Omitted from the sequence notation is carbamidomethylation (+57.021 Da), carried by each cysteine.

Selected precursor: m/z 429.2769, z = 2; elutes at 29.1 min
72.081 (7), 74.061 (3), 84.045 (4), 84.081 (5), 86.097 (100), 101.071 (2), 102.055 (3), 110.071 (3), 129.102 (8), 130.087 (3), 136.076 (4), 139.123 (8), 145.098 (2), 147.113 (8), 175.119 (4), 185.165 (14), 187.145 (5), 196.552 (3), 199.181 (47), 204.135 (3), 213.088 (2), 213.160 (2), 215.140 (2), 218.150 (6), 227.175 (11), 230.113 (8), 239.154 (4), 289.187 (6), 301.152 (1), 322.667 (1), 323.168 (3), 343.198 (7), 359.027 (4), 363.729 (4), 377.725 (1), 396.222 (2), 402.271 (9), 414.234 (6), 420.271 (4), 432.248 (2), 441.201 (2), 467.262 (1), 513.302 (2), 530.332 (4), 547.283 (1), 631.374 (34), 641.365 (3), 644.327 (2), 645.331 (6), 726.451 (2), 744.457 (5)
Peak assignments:
147.11,y1+
218.15,y2+
289.19,y3+
402.27,y4+
530.33,y5+
631.37,y6+
744.46,y7+
227.18,b2+
129.10,y1-H2O+
130.09,y1-NH3+
513.30,y5-NH3+
726.45,y7-H2O+
363.73,y7-H2O++
199.18,a2+
420.27,p-H2O++
187.15,internal-LT-CO
215.14,internal-LT
230.11,internal-TQ
343.20,internal-LTQ
414.23,internal-TQLA
74.06,imm. T
84.05,imm. Q-NH3
84.08,imm. K-NH3
86.10,imm. L/I
101.07,imm. Q
Best hit: LLTQLAAK
Estimated confidence: 99%
Calculated monoisotopic mass: 856.5382 Da
Intensity explained: 77%
Bond coverage: 7 of 7
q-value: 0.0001
Source protein: J domain-containing protein (SMACR_05979, A0A8S8ZX91)
Species: Sordaria macrospora
Residues the ladder does not order: none

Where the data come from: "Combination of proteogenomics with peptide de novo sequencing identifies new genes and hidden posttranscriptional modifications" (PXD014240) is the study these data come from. Organism: Sordaria macrospora. Sample details: strain: R19027 (wild type); genotype: wild type; genome: PRJNA391581; material: mycelium; time: 7 days; medium: BMM liquid medium; method: trypsin digestion, pH 8. The proteins underwent trypsin digestion.